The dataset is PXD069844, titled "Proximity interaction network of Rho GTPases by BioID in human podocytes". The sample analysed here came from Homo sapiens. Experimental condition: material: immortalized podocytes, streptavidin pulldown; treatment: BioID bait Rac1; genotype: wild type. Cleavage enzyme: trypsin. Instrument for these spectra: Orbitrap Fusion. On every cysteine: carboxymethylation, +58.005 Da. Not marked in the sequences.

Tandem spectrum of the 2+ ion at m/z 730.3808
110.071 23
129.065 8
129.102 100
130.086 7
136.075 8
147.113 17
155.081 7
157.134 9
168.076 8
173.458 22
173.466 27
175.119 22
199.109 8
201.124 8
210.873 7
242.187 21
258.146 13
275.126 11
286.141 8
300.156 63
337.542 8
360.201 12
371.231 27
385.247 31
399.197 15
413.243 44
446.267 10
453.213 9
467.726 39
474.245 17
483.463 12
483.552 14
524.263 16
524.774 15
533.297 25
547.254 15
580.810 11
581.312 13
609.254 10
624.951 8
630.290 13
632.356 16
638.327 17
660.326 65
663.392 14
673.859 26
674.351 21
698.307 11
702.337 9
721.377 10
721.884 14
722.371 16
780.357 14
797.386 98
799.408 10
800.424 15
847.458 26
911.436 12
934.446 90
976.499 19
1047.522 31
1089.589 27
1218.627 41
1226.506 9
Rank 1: LADIIHHWNANR - very strong, 99%
Modifications: none | Elemental formula: C65H98N22O17 | Theoretical neutral mass: 1458.7480 Da | Mass error: -0.7 ppm | Share of listed intensity explained: 50% | Bond coverage: 9 of 11 | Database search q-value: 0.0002 | Source protein: Afadin (AFDN, P55196) | Observed mass: 1458.747 Da
Assignments: immonium H 110.071; a2 157.134; y1 175.119; int(HH) 275.126; b3 300.156; y3 360.201; a4 385.247; y6++ 399.197; b4 413.243; y7++ 467.726; y4 474.245; y8++ 524.263; y9++ 580.810; y9++ isotope 581.312; y10++ 638.327; y5 660.326; b6 663.392; precursor-H2O++ 721.377; precursor-H2O++ isotope 721.884; y6-NH3 780.357; y6 797.386; y7 934.446; y8 1047.522
Probable second peptide in the scan: LKELESQVSGLEK/2 at m/z 730.40, with y1 147.113; b2 242.187; b3 371.231; y4 446.267; y5 533.297; y8 847.458; y9 976.499; y10 1089.589; y11 1218.627